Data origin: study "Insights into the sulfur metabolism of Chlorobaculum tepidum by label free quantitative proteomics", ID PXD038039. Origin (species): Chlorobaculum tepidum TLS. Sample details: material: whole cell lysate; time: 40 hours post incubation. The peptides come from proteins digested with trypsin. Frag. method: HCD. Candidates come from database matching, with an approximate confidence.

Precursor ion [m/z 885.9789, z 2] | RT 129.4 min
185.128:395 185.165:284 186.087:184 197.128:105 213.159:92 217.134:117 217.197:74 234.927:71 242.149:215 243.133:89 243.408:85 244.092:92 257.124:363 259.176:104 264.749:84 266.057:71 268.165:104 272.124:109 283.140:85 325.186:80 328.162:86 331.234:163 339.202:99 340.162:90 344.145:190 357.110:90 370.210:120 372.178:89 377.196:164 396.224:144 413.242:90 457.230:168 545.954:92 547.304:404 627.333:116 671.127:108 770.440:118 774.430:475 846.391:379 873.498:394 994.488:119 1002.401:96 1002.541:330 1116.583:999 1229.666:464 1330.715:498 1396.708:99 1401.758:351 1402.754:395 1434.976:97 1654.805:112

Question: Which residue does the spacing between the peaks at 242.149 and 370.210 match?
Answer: gap=128.061; residue=glutamine (Q); residue mass=128.059

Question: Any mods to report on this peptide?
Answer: No reportable modification.

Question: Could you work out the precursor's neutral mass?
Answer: M = (m/z − 1.00728) × 2 = 1769.943 Da.

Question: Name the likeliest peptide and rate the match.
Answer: LAGQATINEVNIGIAMR
Confidence in the match: confident

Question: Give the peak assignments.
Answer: 1116.58 is y10, 1330.72 is y12, 774.43 is y7, 1229.67 is y11, 547.30 is y5, 1402.75 is y13 M+1, 185.13 is b2, 873.50 is y8, 257.12 is internal AGQ, 1401.76 is y13, 1002.54 is y9, 242.15 is b3, 186.09 is internal GQ, 377.20 is y3, 370.21 is b4, 244.09 is internal NE, 328.16 is internal AGQA

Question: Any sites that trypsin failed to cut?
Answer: No.

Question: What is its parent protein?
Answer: Signal recognition particle protein (ffh, Q8KD87), residues 16 to 32.

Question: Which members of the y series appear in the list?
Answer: y3, y5, y7, y8, y9, y10, y11, y12 and y13.

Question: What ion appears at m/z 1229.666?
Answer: The peak at m/z 1229.666 is assigned to y11, which represents the last 11 residues (INEVNIGIAMR), charge 1+.